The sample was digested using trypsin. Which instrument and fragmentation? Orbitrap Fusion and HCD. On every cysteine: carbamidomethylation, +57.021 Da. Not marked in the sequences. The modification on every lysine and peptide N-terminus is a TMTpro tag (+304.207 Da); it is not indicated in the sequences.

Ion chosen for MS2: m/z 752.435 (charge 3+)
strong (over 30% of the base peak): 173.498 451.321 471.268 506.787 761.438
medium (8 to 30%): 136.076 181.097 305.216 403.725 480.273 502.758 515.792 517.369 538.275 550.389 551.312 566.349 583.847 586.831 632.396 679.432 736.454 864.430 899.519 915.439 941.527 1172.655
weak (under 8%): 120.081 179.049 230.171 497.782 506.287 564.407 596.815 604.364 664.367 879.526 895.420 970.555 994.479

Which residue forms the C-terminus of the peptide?
Lysine, K.

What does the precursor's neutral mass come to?
Using (m/z − 1.00728) × 3, the mass is 2254.283 Da.

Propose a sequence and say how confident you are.
VIN[Deamidated]EPTAAALAYGLDK (prob. 0.99)

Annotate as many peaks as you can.
136.076: imm. Y, 305.216: tag ion, 451.321: y1, 517.369: b2, 566.349: y2, 632.396: b3, 679.432: y3, 736.454: y4, 761.438: b4, 899.519: y5, 941.527: b6-H2O, 970.555: y6, 1172.655: b9

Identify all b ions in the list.
b2, b3, b4 and b9.

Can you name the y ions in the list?
y1, y2, y3, y4, y5 and y6.